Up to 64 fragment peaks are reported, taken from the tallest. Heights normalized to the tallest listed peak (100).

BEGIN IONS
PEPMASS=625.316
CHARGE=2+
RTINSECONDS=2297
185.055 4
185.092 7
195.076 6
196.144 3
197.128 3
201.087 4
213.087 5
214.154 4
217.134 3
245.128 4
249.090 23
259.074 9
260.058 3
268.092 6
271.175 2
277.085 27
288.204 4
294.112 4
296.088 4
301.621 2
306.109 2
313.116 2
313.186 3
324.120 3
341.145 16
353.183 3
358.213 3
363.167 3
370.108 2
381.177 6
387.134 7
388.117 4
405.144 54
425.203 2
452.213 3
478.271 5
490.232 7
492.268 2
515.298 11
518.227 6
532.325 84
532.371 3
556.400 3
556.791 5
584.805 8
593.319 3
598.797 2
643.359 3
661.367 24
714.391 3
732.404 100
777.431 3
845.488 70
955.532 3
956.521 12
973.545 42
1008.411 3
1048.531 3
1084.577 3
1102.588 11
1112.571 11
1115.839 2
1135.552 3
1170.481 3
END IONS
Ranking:
  M[+15.9949]EQIAEPFIR - very strong, 99%
Modifications: oxidation on M1
Chemical formula: C55H88N14O17S
Monoisotopic mass: 1248.6173 Da
Backbone bonds with an ion: 7 of 9
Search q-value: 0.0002
Stretches of unproven order: P7-F8, I9-R10
Peak labels:
201.087 → int AE
213.087 → b2-CH4SO
217.134 → int PF-CO
245.128 → int PF
249.090 → a2
259.074 → b2-H2O
271.175 → y2-NH3
277.085 → b2
288.204 → y2
313.186 → int QIA
341.145 → b3-CH4SO
358.213 → int PFI
387.134 → b3-H2O
388.117 → b3-NH3
405.144 → b3
478.271 → y8-H2O^2+
490.232 → a4
515.298 → y4-NH3
518.227 → b4
532.325 → y4
593.319 → prec-CH4SO^2+
643.359 → y5-H2O
661.367 → y5
714.391 → y6-H2O
732.404 → y6
845.488 → y7
955.532 → y8-H2O
956.521 → y8-NH3
973.545 → y8
1084.577 → y9-H2O
1102.588 → y9

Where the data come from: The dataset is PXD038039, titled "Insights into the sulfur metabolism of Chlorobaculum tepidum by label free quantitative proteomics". The sample derives from Chlorobaculum tepidum TLS. Conditions of this sample: material: extracellular sulfur globules; time: 40 hours post incubation. The digest was prepared with trypsin. How were the ions fragmented? By HCD.